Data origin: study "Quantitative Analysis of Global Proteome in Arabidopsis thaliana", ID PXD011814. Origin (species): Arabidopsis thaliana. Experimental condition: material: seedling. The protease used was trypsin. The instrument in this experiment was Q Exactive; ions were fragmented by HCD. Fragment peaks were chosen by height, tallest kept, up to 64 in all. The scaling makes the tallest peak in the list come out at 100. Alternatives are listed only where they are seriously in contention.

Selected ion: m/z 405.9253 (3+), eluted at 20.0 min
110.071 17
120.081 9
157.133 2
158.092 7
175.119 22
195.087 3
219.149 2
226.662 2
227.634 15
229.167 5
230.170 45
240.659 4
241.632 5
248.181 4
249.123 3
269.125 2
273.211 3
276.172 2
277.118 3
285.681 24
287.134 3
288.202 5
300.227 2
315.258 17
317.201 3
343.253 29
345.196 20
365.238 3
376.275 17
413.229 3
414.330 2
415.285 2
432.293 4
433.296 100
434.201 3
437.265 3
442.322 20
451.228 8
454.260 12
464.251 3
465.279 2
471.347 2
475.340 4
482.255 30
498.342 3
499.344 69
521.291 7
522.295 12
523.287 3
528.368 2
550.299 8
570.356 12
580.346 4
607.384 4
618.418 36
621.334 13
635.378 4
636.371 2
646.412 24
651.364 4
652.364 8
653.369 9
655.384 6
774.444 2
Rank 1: [TMT6plex]-IVGFHGK[TMT6plex]
Certainty: 0.50
Also possible: [TMT6plex]-LVGFHGK[TMT6plex], 0.50
Neutral mass: 1214.754 Da
Peak labels for the first candidate:
ion	m/z
imm. H	110.071
imm. F	120.081
internal HG	195.087
intact tag	230.170
y3++	285.681
a1	315.258
b1	343.253
y1	376.275
a2	414.330
y2-H2O	415.285
y2	433.296
y6++	437.265
b2	442.322
a3	471.347
b3	499.344
y3	570.356
a4	618.418
b4	646.412
y5	774.444